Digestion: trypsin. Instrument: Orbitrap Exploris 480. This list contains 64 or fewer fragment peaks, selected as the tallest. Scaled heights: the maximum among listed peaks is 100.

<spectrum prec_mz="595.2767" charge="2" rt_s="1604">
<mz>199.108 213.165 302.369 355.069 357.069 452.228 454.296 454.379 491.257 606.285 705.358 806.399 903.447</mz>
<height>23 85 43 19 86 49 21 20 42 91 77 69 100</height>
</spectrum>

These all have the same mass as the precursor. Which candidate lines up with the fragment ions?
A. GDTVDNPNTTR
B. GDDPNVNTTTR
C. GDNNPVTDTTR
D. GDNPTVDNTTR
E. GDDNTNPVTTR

Which one? D, GDNPTVDNTTR.

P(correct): 0.99
Peaks accounted for: {"y8": 903.45, "y5": 606.29, "y6": 705.36, "y7": 806.40, "y8^2": 452.23, "y4": 491.26, "internal PT": 199.11}